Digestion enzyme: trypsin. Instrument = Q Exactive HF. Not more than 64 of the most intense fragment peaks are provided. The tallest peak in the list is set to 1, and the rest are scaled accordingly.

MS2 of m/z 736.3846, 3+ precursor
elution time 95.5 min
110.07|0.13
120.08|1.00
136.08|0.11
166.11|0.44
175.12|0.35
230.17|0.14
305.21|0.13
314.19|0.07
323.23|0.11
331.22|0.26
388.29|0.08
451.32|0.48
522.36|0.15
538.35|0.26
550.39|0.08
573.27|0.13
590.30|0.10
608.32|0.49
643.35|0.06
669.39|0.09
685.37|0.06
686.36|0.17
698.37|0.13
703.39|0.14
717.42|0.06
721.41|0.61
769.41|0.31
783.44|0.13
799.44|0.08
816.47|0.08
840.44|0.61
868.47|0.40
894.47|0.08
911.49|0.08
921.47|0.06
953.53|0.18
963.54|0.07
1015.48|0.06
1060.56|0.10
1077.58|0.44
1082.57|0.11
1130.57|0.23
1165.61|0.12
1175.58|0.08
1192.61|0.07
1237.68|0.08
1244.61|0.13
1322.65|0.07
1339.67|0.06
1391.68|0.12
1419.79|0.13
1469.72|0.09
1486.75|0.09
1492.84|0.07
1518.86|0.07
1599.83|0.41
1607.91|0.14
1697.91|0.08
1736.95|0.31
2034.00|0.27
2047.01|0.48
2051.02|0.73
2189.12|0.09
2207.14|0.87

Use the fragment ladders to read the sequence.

For precursor m/z 736.3846 and charge 3+: neutral mass 2206.132 Da.

Reading from the C-terminal end, the y series starts at water plus a proton (19.018):
y1 175.12: +156.10 = R
y2 331.22: +156.10 = R
y? 590.30: +259.08 = a mass that would fit C(+57.02) + V, or M + Q
y? 703.39: +113.09 = L/I
y? 816.47: +113.08 = L/I
y? 963.54: +147.07 = F
y? 1077.58: +114.04 = N
y? 1192.61: +115.03 = D
y? 1339.67: +147.06 = F
y? 1486.75: +147.08 = F
y? 1599.83: +113.08 = L/I
Delta (MH+ - last y): 607.31 = residues left unassigned

The b-ion series, read from the N-terminus, with a start of 1.007 (one proton):
b? 608.32: +607.31 = residues left unassigned
b? 721.41: +113.09 = L/I
b? 868.47: +147.06 = F
b? 1130.57: +262.10 = a mass that would fit D + F, or M + M
b? 1244.61: +114.04 = N
b? 1391.68: +147.07 = F

Together the steps give <gap 607.31>LFFDNFLL<gap 259.08>RR, with each open stretch written as its mass. L = Leu or Ile.

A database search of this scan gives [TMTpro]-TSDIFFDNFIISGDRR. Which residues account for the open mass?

Gap 607.31 -> [TMTpro]-TSD (607.314)
Gap 259.08 -> SGD (259.080)
Calculated mass 2206.134 Da; observed 2206.132 Da.

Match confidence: 99%
What each peak is: immonium F 120.08 | y(2) 2+ 166.11 | y(1) 175.12 | cleaved tag 305.21 | y(2)-NH3 314.19 | y(2) 331.22 | y(5)-NH3 573.27 | y(5) 590.30 | b(3) 608.32 | y(6)-H2O 685.37 | y(6)-NH3 686.36 | y(6) 703.39 | b(4) 721.41 | y(7)-NH3 799.44 | y(7) 816.47 | b(5) 868.47 | y(8) 963.54 | y(9)-NH3 1060.56 | y(9) 1077.58 | b(7) 1130.57 | y(10)-NH3 1175.58 | y(10) 1192.61 | b(8) 1244.61 | y(11)-NH3 1322.65 | y(11) 1339.67 | b(9) 1391.68 | y(12)-NH3 1469.72 | y(12) 1486.75 | y(13) 1599.83 | precursor 2207.14